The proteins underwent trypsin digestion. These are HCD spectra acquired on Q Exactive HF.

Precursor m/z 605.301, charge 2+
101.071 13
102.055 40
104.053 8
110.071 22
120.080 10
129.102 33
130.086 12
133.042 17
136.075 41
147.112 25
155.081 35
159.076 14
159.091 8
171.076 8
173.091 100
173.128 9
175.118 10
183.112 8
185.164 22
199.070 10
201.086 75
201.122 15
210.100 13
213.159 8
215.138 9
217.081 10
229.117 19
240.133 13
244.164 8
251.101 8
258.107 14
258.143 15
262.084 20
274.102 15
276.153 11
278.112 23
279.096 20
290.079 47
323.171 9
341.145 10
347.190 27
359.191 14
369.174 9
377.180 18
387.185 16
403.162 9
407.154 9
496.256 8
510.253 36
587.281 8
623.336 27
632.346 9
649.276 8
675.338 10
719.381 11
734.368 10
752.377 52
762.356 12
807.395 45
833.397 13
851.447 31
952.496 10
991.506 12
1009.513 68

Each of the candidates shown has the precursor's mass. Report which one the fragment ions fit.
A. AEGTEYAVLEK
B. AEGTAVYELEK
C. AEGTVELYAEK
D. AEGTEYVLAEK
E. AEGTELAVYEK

C, sequence AEGTVELYAEK. The b and y ion matches total 7 for A, 7 for B, 11 for C, 8 for D and 7 for E.

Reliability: almost certain
Ions assigned:
y1+ 147.11
y2+ 276.15
y3+ 347.19
y4+ 510.25
y5+ 623.34
y6+ 752.38
y7+ 851.45
y8+ 952.50
y9+ 1009.51
b2+ 201.09
b3+ 258.11
y1-H2O+ 129.10
y1-NH3+ 130.09
y2-H2O+ 258.14
y6-H2O+ 734.37
y9-H2O+ 991.51
y9-H2O++ 496.26
b4-H2O+ 341.15
a2+ 173.09
int. GT 159.08
int. TV-CO 173.13
int. TV-H2O 183.11
int. TV 201.12
int. VE 229.12
int. EGTV 387.19
E immonium 102.06
Y immonium 136.08